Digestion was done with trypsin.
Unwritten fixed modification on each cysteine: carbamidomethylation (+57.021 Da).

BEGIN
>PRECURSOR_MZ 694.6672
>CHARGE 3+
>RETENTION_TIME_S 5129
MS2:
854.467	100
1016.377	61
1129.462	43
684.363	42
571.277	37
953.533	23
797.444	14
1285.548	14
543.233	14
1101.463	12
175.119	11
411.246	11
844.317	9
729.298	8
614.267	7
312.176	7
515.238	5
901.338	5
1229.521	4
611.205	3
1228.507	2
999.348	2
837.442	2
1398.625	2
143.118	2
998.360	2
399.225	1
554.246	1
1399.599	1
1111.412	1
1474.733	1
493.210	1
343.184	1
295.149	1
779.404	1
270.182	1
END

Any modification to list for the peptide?
Yes, namely cyclisation to pyroglutamate on the N-terminus.

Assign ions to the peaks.
- 175.119: y1 +R
- 312.176: y2 +H
- 411.246: y3 +V
- 571.277: y4 +C
- 684.363: y5 +L
- 797.444: y6 +L
- 399.225: y6++
- 854.467: y7 +G
- 953.533: y8 +V
- 543.233: b4
- 614.267: b5 +A
- 729.298: b6 +D
- 844.317: b7 +D
- 901.338: b8 +G
- 1016.377: b9 +D
- 1129.462: b10 +I
- 1228.507: b11 +V
- 1285.548: b12 +G
- 1398.625: b13 +L
- 295.149: y2-NH3
- 554.246: y4-NH3
- 837.442: y7-NH3
- 998.360: b9-H2O
- 999.348: b9-NH3
- 515.238: a4
- 1101.463: a10
- 270.182: int IVG

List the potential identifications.
[-17.0265]-QFFHADDGDIVGLLCVHR (confident)